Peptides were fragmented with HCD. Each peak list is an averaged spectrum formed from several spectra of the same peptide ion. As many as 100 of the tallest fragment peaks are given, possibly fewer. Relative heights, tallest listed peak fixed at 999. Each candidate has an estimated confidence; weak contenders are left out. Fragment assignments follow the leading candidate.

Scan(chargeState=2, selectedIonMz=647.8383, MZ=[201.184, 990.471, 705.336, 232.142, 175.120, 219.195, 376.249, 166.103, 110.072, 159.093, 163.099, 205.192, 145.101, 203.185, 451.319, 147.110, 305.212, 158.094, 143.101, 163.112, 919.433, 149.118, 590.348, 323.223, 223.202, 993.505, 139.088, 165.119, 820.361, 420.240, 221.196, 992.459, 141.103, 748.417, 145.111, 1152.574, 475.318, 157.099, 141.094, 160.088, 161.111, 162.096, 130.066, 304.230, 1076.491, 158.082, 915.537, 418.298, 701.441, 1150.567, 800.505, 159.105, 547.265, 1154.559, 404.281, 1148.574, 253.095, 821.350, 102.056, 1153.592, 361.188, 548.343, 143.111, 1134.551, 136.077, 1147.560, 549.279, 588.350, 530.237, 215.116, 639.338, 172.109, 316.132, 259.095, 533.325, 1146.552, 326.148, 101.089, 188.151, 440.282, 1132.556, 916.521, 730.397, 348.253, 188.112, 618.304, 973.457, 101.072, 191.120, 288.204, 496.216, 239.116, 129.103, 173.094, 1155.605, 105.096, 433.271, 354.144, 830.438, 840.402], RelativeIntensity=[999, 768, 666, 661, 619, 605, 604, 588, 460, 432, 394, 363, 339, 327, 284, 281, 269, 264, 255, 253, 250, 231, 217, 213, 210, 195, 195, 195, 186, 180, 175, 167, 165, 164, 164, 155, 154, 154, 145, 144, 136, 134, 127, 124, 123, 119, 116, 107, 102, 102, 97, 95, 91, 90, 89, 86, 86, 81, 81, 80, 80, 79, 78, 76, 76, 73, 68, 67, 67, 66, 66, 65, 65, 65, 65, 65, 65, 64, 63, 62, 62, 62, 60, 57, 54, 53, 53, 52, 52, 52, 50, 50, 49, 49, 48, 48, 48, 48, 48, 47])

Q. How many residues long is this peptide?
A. It contains 9 residues.

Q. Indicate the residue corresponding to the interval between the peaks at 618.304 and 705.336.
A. The step is 87.032; serine (S) has residue mass 87.032 and matches it.

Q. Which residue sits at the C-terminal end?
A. Arginine [R].

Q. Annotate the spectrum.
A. {"y1": 175.120, "y2": 232.142, "y3": 361.188, "y4": 547.265, "y5": 618.304, "y6": 705.336, "y7": 820.361, "y8": 919.433, "b1": 376.249, "b2": 475.318, "b3": 590.348, "b5": 748.417, "y1-NH3": 158.094, "y2-NH3": 215.116, "y4-NH3": 530.237, "a1": 348.253, "immonium E": 102.056, "immonium W": 159.093, "tag ion": 305.212}

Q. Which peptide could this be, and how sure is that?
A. [+304.2054]-AVDSAWEGR
How sure: almost certain

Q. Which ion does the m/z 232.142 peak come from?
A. m/z 232.142 is identified as y2, representing the last 2 residues (GR), charge 1+.

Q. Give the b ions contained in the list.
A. b1, b2, b3 and b5.

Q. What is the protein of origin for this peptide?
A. Endolytic murein transglycosylase (mltG, P28306), residues 188 to 196.

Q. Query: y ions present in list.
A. y1, y2, y3, y4, y5, y6, y7 and y8.